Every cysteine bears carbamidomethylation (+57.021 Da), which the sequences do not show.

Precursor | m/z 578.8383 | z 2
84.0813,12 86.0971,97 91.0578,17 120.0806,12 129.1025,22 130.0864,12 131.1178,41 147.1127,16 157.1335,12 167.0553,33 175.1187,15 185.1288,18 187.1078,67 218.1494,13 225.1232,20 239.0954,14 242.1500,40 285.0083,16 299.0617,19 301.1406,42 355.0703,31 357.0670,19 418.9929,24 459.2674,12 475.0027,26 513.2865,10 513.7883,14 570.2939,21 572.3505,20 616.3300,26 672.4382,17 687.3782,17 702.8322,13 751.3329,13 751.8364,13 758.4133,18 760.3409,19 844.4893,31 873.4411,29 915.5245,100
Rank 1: LQAGDTVLLAR
ID confidence: 90%
Calculated mass: 1155.6612 Da | Explained intensity: 34% | Bonds covered: 4 of 10 | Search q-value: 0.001 | Precursor neutral mass: 1155.662 Da
Explained peaks: y9 (915.5245); imm L/I (86.0971); b2 (242.1500); y8 (844.4893); b2-NH3 (225.1232); y6 (672.4382); y1 (175.1187); y10-NH3 2+ (513.7883); y10-H2O 2+ (513.2865)
Likely interfering peptide: QGVDADINGLR (2+), giving y4 (459.2674); y5 (572.3505); y6 (687.3782); y7 (758.4133); y8 (873.4411)

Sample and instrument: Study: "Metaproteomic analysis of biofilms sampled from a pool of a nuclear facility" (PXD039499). Recorded for this sample: organism: biofilm bacterial community (Sphingomonas, Caulobacter, Acidovorax); material: biofilm scraped from pool wall; setting: storage pool for radioactive materials in a nuclear facility. Protein cleavage by trypsin. The mass spectrometer was Q Exactive HF.